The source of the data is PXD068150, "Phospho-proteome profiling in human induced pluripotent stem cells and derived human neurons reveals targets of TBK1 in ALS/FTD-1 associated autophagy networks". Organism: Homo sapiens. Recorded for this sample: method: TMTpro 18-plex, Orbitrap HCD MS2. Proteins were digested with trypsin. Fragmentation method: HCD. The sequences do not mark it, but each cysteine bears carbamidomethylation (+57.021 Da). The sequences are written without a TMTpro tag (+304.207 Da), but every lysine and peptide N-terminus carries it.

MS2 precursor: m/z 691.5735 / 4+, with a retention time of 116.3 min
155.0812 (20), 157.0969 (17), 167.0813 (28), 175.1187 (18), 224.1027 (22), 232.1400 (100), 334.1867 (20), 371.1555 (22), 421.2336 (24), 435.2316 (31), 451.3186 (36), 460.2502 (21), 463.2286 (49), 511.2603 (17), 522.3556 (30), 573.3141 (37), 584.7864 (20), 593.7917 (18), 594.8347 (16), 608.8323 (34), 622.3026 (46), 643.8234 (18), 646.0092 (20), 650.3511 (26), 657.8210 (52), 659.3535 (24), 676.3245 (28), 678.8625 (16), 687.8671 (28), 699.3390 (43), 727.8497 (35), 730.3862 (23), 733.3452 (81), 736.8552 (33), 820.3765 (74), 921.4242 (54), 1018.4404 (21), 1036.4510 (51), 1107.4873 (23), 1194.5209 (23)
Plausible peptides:
1) RAS[Phospho]GLSTEGATGPSADTSGSELDGR: 70%
2) RASGLS[Phospho]TEGATGPSADTSGSELDGR: 20%
3) RASGLST[Phospho]EGATGPSADTSGSELDGR: 5%
Too few site-determining ions to place the modification firmly.
Source protein: Neuroepithelial cell-transforming gene 1 protein (NET1, Q7Z628); Position in protein: 19-43; Taxon: Homo sapiens
Labelled peaks (top candidate): y1 at 175.12 | y2 at 232.14 | y4 at 460.25 | y6 at 676.32 | y7 at 733.35 | y8 at 820.38 | y9 at 921.42 | y10 at 1036.45 | y11 at 1107.49 | y12 at 1194.52 | b5 2+ at 435.23 | b8 2+ at 593.79 | b9 2+ at 622.30 | b10 2+ at 657.82 | b12 2+ at 736.86 | y10-H2O at 1018.44 | b8-H2O 2+ at 584.79 | b9-H3PO4 2+ at 573.31 | b10-H3PO4 2+ at 608.83 | b11-H3PO4 2+ at 659.35 | b12-H3PO4 2+ at 687.87 | b12-H2O 2+ at 727.85 | internal-GP at 155.08 | internal-PSAD at 371.16